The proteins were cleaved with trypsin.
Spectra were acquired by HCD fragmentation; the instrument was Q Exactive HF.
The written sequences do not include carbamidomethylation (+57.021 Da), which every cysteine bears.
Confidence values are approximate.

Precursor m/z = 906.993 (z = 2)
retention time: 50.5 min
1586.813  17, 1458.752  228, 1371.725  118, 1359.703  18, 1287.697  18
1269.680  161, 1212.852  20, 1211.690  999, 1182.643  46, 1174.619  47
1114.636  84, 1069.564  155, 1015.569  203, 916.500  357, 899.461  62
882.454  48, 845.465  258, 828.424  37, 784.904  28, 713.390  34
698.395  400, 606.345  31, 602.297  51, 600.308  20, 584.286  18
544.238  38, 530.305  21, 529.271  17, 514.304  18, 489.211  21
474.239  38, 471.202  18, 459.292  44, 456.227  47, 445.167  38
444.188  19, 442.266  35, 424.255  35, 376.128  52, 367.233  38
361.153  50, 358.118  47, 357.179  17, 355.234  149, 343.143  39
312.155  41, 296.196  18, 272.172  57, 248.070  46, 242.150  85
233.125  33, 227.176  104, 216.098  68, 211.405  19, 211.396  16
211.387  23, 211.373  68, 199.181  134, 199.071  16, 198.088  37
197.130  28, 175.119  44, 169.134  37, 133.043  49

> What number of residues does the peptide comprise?
17 residues.

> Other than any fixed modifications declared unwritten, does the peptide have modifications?
No, none.

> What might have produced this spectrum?
ILQSCPVVAFPAGLQGR - confident, 99%

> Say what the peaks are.
  133.043 C(cam) immonium
  169.134 internal-PV-CO
  175.119 y1
  197.130 internal-PV
  198.088 internal-QS-H2O
  199.181 a2
  216.098 internal-QS
  227.176 b2
  242.150 internal-LQ
  248.070 internal-SC
  296.196 internal-PVV
  355.234 b3
  358.118 internal-QSC-H2O
  367.233 internal-PVVA
  376.128 internal-QSC
  424.255 b4-H2O
  442.266 b4
  444.188 internal-SCPV
  456.227 internal-CPVV
  489.211 internal-LQSC
  514.304 internal-PVVAF
  530.305 y5
  584.286 b5-H2O
  602.297 b5
  606.345 y12 2+
  698.395 y7
  784.904 y15-H2O 2+
  845.465 y8
  916.500 y9
  1015.569 y10
  1114.636 y11
  1211.690 y12
  1371.725 y13
  1458.752 y14
  1586.813 y15

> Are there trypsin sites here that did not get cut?
No, none.

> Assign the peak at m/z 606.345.
The annotation at m/z 606.345 is y12 2+, which stands for the last 12 residues (PVVAFPAGLQGR), charge 2+.

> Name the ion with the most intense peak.
At m/z 1211.690 the ion is y12, which denotes the last 12 residues (PVVAFPAGLQGR), charge 1+.

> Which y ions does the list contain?
y1, y5, y7, y8, y9, y10, y11, y12, y13, y14 and y15.